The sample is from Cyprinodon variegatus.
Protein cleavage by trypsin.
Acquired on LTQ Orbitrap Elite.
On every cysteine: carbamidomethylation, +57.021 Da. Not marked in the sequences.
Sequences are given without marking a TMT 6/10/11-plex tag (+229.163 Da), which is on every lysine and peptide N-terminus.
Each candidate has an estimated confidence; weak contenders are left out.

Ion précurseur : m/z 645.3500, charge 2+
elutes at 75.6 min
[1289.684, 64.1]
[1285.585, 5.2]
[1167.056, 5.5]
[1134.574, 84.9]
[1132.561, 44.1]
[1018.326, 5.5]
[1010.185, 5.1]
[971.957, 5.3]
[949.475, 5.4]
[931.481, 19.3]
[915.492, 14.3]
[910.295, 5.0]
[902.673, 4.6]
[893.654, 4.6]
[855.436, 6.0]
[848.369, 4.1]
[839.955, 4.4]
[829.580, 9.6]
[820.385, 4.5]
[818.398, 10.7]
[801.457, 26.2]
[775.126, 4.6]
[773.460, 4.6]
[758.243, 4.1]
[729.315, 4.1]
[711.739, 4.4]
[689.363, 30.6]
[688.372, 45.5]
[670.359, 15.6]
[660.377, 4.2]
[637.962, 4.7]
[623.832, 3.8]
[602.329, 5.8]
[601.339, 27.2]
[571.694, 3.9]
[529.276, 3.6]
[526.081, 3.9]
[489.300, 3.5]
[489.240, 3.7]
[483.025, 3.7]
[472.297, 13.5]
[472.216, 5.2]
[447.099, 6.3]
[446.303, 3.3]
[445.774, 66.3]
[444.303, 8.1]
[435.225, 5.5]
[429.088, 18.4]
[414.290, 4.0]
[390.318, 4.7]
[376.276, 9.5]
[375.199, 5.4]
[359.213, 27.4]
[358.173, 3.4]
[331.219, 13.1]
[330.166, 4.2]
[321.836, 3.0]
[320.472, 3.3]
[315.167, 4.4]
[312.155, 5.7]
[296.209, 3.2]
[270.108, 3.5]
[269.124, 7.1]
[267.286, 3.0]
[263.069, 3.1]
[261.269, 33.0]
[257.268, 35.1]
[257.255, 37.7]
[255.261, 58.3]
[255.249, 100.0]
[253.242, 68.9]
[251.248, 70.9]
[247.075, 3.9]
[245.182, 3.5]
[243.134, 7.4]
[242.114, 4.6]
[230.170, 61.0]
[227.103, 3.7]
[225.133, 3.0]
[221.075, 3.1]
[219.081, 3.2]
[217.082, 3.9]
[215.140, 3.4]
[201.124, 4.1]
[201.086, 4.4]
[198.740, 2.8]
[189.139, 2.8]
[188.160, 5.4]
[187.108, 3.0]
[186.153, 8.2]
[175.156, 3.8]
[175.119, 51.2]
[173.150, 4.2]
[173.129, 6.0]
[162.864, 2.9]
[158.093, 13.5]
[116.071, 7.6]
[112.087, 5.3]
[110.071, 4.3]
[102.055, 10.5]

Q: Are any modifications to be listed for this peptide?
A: No, none.

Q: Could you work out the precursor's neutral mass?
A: Subtract 1.00728 from the m/z and multiply the result by 2: 1288.685 Da.

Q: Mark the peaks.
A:
| m/z | ion |
|---|---|
| 175.119 | y1 |
| 375.199 | y3 |
| 489.240 | y4 |
| 602.329 | y5 |
| 689.363 | y6 |
| 818.398 | y7 |
| 931.481 | y8 |
| 359.213 | b1 |
| 472.297 | b2 |
| 601.339 | b3 |
| 688.372 | b4 |
| 801.457 | b5 |
| 915.492 | b6 |
| 158.093 | y1-NH3 |
| 358.173 | y3-NH3 |
| 472.216 | y4-NH3 |
| 670.359 | b4-H2O |
| 331.219 | a1 |
| 444.303 | a2 |
| 660.377 | a4 |
| 773.460 | a5 |
| 1289.684 | precursor |
| 312.155 | internal IES-H2O |
| 315.167 | internal SLN |
| 330.166 | internal IES |
| 102.055 | E immonium |
| 112.087 | R-NH3 immonium |
| 230.170 | cleaved tag |

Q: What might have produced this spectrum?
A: {"EIESLNAER": "99%"}

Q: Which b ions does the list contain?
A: b1, b2, b3, b4, b5 and b6.

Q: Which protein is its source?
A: Golgin B1 (A0A3Q2DDM5), residues 1693 to 1701.

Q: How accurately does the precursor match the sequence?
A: The calculated value is m/z 645.3486, and the resulting error is +2.2 ppm.